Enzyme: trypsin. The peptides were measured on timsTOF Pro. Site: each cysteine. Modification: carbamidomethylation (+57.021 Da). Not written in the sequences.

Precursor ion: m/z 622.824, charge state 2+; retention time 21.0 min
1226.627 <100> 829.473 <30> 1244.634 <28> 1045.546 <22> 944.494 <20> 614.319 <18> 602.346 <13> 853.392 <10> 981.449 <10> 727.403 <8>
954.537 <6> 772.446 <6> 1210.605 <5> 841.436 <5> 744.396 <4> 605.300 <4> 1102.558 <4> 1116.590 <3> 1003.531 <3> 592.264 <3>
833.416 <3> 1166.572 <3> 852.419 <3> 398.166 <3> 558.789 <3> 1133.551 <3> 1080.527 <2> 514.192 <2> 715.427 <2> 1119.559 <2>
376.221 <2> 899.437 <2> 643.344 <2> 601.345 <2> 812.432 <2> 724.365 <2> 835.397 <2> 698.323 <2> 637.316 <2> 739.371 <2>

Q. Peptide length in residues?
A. It contains 12 residues.

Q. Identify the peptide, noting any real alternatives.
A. {"QATDGGINLEVK": 0.99}

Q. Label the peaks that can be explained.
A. 398.17 is b4-H2O, 558.79 is y11^2+, 602.35 is y5, 614.32 is precursor-NH3^2+, 715.43 is y6, 772.45 is y7, 812.43 is y8-NH3, 829.47 is y8, 852.42 is b9-H2O, 853.39 is b9-NH3, 944.49 is y9, 981.45 is b10-H2O, 1045.55 is y10, 1080.53 is b11-H2O, 1116.59 is y11, 1244.63 is precursor

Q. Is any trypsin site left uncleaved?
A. No.